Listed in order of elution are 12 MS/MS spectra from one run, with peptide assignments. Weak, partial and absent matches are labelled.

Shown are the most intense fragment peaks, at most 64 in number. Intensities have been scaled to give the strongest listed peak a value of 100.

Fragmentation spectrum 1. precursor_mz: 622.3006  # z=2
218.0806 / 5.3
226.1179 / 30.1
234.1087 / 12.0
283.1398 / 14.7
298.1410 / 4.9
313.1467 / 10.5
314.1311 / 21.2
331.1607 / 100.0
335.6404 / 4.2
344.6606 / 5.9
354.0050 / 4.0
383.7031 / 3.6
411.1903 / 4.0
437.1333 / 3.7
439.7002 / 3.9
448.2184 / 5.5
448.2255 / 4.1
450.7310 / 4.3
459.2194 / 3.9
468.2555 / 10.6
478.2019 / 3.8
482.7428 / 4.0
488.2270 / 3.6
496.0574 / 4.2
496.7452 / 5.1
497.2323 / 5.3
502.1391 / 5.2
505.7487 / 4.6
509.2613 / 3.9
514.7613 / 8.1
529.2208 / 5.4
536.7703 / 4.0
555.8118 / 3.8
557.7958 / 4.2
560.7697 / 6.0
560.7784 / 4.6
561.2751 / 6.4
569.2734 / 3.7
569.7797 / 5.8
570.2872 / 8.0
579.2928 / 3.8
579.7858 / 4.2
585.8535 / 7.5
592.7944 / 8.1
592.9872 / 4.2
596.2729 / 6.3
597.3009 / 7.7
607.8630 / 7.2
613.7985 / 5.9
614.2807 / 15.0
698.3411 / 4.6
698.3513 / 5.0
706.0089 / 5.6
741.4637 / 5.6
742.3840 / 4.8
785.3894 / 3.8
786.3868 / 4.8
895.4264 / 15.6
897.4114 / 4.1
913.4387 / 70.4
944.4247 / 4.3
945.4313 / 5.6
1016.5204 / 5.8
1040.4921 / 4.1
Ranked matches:
- GNKPAETSQPQS [firm]
Mods: none; Elemental formula: C50H82N16O21; Mass error: +2.1 ppm; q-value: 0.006; Protein's organism: Mus musculus; Observed mass: 1242.587 Da
Interpreted peaks: internal QP at 226.1179, y_2 at 234.1087, b_3-NH3 at 283.1398, internal PAE at 298.1410, y_3-H2O at 313.1467, y_3-NH3 at 314.1311, y_3 at 331.1607, b_9-H2O++ at 448.2184, y_4 at 459.2194, b_5 at 468.2555, b_10-H2O++ at 496.7452, b_10-NH3++ at 497.2323, b_10++ at 505.7487, y_5-NH3 at 529.2208, y_10++ at 536.7703, b_11-H2O++ at 560.7697, b_11-NH3++ at 561.2751, b_11++ at 569.7797, b_6-H2O at 579.2928, b_6 at 597.3009, internal PAETSQ at 614.2807, b_7 at 698.3513, b_8 at 785.3894, b_9-H2O at 895.4264, b_9 at 913.4387, y_9 at 944.4247

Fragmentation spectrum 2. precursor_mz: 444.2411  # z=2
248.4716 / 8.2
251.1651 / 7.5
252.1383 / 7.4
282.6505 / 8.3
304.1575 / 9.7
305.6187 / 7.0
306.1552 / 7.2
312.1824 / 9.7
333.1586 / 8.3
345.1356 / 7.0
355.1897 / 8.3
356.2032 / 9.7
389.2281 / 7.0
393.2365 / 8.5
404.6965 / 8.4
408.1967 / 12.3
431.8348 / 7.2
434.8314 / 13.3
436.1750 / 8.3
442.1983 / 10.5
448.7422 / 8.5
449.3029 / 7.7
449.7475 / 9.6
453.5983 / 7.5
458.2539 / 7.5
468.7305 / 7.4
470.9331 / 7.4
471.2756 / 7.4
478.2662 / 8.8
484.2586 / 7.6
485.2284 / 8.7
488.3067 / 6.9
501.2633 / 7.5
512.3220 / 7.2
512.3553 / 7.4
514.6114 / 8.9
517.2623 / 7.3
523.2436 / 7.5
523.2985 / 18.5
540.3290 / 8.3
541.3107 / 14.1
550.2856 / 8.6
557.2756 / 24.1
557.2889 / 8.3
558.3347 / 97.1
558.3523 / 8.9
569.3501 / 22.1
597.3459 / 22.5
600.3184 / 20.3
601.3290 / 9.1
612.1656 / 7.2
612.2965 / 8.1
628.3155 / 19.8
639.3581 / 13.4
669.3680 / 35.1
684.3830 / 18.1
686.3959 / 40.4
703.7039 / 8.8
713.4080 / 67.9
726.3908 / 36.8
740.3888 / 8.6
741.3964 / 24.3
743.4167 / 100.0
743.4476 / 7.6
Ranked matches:
- GSGQARALQ [firm]
Mods: none; Elemental formula: C35H62N14O13; Mass error: +6.3 ppm; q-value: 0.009; Protein's organism: Mus musculus; Observed mass: 886.468 Da
Interpreted peaks: internal QAR at 356.2032, y_5-NH3 at 541.3107, b_6 at 557.2756, y_5 at 558.3347, a_7 at 600.3184, b_7 at 628.3155, y_6-NH3 at 669.3680, y_6 at 686.3959, a_8 at 713.4080, y_7-NH3 at 726.3908, b_8 at 741.3964, y_7 at 743.4167

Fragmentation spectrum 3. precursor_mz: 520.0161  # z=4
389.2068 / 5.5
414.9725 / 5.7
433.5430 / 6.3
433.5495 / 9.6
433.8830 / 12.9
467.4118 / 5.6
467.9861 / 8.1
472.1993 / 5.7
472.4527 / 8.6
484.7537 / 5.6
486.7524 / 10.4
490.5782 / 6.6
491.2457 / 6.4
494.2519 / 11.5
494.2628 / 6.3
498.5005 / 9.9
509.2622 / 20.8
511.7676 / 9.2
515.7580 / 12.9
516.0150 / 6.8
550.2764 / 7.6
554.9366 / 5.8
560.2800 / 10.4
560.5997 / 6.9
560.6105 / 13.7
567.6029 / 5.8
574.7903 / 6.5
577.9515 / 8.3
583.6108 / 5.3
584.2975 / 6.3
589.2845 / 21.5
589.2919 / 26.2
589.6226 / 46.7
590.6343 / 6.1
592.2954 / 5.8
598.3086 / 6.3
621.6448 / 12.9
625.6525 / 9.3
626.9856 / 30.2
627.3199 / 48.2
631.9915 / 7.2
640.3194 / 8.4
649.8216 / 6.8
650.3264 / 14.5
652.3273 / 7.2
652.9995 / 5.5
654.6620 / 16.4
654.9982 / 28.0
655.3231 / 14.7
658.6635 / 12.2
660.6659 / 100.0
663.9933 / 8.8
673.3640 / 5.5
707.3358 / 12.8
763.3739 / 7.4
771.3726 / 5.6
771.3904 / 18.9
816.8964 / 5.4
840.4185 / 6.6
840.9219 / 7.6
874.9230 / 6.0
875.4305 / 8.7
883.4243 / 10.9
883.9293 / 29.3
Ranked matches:
- PTISHKDSSRQRRSGMFS [good]
Mods: none; Elemental formula: C85H141N31O28S; Mass error: +3.4 ppm; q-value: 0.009; Protein's organism: Mus musculus; Observed mass: 2076.035 Da
Interpreted peaks: y_11+++ at 433.5495, y_11+++ isotope at 433.8830, prec-NH3++++ at 515.7580, y_14+++ at 560.2800, y_14+++ isotope at 560.6105, y_15+++ at 589.2919, y_15+++ isotope at 589.6226, y_16+++ at 626.9856, y_16+++ isotope at 627.3199, y_11++ at 649.8216, y_17+++ at 660.6659, y_12++ at 707.3358, y_13++ at 771.3904, y_7 at 840.4185, y_15-NH3++ at 874.9230, y_15-NH3++ isotope at 875.4305, y_15++ at 883.4243

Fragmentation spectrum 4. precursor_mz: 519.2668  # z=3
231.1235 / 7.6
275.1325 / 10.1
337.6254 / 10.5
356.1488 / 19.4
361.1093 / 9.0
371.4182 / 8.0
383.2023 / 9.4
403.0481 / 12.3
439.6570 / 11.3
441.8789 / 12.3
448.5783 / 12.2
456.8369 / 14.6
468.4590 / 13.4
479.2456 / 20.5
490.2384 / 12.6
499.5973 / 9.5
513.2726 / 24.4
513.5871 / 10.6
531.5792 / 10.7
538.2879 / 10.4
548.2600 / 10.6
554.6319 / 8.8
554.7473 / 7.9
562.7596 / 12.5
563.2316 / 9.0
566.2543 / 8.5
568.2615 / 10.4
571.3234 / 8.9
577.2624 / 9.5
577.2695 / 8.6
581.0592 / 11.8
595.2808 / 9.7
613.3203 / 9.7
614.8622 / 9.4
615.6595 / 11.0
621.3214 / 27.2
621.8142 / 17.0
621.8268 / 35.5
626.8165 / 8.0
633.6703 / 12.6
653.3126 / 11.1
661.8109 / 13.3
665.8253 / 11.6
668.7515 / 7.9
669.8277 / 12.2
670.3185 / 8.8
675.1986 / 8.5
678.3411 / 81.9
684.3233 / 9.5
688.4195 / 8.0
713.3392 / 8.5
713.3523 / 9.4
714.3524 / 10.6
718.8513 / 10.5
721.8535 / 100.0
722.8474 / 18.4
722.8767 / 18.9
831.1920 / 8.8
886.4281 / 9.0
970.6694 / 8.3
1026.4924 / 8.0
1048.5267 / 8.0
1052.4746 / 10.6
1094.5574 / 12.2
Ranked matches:
- LSNFNYERSLQGK [good]
Mods: none; Elemental formula: C68H106N20O22; Mass error: -0.3 ppm; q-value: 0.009; Protein's organism: Mus musculus; Observed mass: 1554.779 Da
Interpreted peaks: prec-H2O+++ at 513.2726, prec-NH3+++ at 513.5871, y_10++ at 621.3214, y_10++ isotope at 621.8268, y_11-NH3++ at 669.8277, y_11++ at 678.3411, y_6 at 688.4195, y_12-NH3++ at 713.3392, y_12++ at 721.8535, y_9 at 1094.5574

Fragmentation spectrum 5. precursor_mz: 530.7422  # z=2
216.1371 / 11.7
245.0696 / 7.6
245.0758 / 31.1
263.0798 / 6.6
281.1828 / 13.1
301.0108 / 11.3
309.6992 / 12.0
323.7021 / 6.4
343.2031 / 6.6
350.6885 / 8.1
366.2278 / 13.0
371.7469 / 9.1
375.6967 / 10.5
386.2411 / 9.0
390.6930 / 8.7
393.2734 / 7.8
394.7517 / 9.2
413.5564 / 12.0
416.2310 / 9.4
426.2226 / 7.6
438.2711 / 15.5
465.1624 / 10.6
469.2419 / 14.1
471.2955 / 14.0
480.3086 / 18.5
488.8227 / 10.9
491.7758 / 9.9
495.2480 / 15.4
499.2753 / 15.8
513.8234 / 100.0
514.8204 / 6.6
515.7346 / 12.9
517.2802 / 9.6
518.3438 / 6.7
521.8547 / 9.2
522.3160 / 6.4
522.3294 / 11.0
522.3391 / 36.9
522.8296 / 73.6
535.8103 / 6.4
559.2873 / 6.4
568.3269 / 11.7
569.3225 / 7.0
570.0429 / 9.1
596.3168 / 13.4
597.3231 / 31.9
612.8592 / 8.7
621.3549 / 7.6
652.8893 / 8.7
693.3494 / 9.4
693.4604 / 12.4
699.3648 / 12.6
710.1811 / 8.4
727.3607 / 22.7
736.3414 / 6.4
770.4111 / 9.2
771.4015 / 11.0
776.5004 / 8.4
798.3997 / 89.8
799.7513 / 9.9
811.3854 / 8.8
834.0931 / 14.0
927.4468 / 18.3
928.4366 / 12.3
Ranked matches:
- YRLYMAED [fair]
Observed mass: 1059.470 Da
Interpreted peaks: y_2-H2O at 245.0758, b_6-H2O++ at 390.6930, b_3-NH3 at 416.2310, y_4 at 465.1624, a_4 at 568.3269, b_4 at 596.3168, a_5 at 699.3648, b_5 at 727.3607, b_6 at 798.3997, b_7 at 927.4468

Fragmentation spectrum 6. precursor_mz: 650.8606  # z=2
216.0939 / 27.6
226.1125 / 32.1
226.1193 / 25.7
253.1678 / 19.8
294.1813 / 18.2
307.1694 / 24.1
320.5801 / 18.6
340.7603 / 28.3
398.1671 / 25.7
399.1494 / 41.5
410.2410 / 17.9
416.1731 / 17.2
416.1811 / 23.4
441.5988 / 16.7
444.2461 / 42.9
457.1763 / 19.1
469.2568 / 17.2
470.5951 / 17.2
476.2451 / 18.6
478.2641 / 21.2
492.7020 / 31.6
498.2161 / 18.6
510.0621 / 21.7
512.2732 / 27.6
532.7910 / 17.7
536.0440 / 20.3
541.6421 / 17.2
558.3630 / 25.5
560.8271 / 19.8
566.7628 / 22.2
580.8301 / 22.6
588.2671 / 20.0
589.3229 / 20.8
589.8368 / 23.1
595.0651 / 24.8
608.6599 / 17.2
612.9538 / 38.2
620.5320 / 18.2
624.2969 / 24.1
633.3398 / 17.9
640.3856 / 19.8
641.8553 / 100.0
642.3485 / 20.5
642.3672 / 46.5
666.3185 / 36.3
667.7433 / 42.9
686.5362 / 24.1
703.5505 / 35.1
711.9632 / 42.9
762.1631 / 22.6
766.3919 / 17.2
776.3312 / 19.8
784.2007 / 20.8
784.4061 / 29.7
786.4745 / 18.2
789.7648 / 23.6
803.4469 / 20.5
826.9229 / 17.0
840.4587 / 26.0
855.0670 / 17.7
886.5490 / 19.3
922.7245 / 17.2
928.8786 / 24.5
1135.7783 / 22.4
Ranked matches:
- QSEAVKTLPQLS [tentative]
Observed mass: 1299.707 Da
Interpreted peaks: b_2 at 216.0939, b_4-H2O at 398.1671, b_4-NH3 at 399.1494, b_4 at 416.1811, y_4 at 444.2461, b_9-NH3++ at 469.2568, b_5-NH3 at 498.2161, b_10-H2O++ at 532.7910, b_11-H2O++ at 589.3229, prec-H2O++ at 641.8553, prec-NH3++ at 642.3485, y_7 at 786.4745, b_8-NH3 at 840.4587

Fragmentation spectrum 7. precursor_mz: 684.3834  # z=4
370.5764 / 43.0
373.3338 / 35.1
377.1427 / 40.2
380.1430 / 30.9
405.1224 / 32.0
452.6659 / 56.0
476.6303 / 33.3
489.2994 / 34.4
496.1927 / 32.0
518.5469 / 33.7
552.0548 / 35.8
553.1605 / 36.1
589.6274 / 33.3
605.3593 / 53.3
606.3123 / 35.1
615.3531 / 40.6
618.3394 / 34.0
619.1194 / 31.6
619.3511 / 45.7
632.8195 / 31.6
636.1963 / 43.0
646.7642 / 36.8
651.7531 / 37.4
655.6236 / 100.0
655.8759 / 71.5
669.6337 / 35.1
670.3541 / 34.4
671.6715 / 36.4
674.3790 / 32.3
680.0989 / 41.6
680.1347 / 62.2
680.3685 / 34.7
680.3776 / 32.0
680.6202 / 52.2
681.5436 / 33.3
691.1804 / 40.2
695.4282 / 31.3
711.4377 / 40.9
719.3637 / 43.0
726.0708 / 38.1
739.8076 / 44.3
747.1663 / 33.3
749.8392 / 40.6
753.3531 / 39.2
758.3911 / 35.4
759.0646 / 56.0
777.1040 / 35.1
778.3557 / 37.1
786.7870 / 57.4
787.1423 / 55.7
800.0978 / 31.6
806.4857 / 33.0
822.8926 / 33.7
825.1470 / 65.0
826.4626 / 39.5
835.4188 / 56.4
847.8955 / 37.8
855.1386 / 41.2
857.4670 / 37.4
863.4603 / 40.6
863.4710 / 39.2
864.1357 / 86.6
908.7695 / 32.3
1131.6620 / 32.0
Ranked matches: no reliable match
Observed mass: 2733.504 Da

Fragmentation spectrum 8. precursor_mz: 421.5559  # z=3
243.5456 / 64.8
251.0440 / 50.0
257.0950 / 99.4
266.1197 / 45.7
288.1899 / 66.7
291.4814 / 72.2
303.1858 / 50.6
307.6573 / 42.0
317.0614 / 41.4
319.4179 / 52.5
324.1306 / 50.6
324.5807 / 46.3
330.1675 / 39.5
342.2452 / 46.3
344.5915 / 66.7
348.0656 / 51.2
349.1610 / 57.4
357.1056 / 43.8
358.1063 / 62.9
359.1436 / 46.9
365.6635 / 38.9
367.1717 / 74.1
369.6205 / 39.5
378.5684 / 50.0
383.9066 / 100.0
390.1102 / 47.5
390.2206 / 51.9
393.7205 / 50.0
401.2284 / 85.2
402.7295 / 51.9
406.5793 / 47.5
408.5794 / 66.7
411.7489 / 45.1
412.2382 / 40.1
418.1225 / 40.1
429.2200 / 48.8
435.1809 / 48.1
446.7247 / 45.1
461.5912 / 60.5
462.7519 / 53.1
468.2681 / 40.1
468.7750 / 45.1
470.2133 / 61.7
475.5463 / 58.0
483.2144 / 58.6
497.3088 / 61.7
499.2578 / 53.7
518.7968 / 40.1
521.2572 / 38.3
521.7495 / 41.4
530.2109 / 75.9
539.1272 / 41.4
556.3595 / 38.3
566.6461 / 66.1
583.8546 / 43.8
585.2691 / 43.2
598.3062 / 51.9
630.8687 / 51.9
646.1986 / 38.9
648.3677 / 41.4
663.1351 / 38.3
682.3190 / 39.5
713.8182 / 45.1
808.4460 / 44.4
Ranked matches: no peptide assigned
Observed mass: 1261.646 Da

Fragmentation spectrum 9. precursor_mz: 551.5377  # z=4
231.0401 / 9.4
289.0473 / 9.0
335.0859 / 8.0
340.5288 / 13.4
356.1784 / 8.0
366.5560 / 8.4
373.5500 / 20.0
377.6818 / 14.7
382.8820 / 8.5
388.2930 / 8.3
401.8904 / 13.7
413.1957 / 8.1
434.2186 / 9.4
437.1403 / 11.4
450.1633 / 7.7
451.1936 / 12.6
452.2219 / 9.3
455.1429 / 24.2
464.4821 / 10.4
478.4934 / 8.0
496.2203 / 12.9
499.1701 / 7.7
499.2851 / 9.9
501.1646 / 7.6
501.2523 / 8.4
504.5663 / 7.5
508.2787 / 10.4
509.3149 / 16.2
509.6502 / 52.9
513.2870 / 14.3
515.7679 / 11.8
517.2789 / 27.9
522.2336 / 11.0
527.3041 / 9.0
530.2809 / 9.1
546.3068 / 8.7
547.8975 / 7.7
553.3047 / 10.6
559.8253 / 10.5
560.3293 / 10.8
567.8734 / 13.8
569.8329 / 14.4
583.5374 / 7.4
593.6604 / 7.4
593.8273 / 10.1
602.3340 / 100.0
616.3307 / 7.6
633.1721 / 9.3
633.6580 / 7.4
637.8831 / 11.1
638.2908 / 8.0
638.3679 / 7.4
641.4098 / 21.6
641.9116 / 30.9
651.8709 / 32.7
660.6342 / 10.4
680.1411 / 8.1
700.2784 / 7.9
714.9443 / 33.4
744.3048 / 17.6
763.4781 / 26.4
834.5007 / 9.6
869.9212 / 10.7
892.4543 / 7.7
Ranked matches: none found
Observed mass: 2202.122 Da

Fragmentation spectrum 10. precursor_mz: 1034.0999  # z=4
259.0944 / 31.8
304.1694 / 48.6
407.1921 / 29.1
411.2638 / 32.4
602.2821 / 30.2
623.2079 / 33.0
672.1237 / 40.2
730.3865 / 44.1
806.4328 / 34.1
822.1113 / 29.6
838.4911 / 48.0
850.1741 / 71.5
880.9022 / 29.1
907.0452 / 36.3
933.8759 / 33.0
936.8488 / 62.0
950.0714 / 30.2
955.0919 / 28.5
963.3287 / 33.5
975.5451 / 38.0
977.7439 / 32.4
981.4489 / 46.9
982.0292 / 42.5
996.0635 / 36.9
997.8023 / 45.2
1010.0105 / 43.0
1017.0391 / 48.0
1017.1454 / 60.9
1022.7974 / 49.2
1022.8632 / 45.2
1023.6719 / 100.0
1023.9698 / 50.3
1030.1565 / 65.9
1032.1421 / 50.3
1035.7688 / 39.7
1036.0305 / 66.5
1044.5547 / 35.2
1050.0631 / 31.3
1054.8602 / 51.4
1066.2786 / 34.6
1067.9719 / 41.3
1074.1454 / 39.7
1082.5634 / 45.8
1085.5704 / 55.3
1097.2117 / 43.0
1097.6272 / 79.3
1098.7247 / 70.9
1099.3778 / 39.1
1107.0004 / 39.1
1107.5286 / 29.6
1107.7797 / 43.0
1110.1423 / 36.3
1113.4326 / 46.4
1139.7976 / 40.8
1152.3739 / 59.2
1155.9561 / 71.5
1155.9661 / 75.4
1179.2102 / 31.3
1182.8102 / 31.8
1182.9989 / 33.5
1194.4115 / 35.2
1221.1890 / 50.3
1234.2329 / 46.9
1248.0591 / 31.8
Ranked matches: no peptide assigned
Observed mass: 4132.370 Da

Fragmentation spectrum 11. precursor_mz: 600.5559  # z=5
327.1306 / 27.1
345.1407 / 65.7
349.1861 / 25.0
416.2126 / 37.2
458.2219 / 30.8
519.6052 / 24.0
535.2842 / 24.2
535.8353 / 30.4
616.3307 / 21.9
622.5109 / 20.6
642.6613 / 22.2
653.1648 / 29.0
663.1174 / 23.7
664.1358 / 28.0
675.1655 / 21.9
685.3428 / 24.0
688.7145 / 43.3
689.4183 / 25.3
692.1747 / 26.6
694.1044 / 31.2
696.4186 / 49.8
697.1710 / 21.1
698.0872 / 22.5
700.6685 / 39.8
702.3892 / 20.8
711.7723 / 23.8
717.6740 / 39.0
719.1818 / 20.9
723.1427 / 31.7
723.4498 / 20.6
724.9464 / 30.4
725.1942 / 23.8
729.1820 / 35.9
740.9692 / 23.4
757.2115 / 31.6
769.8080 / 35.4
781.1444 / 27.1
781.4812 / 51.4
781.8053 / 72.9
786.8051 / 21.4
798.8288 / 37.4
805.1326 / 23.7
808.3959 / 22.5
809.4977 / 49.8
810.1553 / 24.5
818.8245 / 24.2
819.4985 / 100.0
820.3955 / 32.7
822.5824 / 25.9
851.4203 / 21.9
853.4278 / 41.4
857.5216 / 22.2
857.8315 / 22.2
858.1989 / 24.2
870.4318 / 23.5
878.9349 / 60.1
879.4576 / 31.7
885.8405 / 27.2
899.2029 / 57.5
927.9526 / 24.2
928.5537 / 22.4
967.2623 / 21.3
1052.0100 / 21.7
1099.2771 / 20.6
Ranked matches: none found
Observed mass: 2997.743 Da

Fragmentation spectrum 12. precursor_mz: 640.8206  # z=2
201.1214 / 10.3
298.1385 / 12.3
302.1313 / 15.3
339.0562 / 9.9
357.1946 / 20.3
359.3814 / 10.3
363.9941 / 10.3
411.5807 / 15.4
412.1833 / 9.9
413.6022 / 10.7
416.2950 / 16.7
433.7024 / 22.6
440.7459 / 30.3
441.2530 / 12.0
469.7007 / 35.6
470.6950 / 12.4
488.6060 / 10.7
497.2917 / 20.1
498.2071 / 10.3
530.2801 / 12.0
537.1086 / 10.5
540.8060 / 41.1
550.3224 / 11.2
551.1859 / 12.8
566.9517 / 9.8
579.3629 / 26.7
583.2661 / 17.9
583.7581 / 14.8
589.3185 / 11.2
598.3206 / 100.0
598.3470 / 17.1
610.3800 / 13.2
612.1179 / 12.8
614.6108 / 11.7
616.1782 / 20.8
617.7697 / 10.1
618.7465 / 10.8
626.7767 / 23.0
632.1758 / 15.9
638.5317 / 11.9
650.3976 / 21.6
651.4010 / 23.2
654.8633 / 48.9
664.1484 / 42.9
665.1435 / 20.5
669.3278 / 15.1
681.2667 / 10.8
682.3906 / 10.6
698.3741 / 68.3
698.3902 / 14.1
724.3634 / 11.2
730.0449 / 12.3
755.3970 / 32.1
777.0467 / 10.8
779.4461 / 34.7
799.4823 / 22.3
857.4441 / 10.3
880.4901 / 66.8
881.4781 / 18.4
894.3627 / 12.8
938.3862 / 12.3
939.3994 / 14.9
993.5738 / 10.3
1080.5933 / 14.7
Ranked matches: no peptide assigned
Observed mass: 1279.627 Da

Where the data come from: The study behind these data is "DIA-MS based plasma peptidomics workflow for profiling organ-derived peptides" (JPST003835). The specimen is from Mus musculus. Note that the peptides were measured with no protease digestion. Acquisition instrument: timsTOF HT.